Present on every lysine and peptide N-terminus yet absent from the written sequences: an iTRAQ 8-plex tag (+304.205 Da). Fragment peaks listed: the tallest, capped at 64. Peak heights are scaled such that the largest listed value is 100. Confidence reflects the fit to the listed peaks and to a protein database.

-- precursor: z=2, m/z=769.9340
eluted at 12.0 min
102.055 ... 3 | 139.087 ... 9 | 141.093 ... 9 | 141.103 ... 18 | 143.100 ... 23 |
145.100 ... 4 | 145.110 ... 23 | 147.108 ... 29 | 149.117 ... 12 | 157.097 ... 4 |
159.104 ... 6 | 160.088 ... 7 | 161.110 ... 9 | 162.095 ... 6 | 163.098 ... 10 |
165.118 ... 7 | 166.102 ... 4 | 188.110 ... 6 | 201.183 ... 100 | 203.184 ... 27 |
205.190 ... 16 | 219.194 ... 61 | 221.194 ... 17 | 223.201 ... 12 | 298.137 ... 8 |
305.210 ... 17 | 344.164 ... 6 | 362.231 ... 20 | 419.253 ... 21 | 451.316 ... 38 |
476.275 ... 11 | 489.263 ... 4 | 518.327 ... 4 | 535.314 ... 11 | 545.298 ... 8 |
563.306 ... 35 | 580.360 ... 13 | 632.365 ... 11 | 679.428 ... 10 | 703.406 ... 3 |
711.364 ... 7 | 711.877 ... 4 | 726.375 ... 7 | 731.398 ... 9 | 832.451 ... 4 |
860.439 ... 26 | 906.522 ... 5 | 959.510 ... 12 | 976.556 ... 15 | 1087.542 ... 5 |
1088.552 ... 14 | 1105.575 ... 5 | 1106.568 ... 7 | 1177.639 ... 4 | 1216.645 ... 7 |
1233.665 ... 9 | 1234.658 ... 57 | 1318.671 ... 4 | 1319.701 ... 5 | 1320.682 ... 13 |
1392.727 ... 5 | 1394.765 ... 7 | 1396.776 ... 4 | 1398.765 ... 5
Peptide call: GGGSPAEVEK, probability 0.99
Modifications: only the fixed ones; Elemental formula: C52[13C]14H111N17[15N]2O22; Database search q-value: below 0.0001; Neutral mass: 1537.853 Da; Order not shown by the fragments: P5-A6
Explained peaks:
451.316: y1
563.306: b4
860.439: b7
419.253: b2
362.231: b1
305.210: intact tag
976.556: y6
1088.552: b9
580.360: y2
959.510: b8
535.314: a4
476.275: b3
679.428: y3
731.398: b6
545.298: b4-18
298.137: PAE internal
1177.639: y9
102.055: imm(E)
703.406: a6

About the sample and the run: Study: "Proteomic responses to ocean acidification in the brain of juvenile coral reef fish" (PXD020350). The origin of the sample is Acanthochromis polyacanthus. The sample: material: whole brain; time: juvenile, 5 weeks old; extract: protein, tryptic peptides, SCX fractionated; mixed channels: control and elevated CO2 (short-term, long-term, inter-generational) for sensitive and tolerant parental phenotypes. Peptides were produced with trypsin as the protease. The mass spectrometer used for acquisition was Q Exactive HF.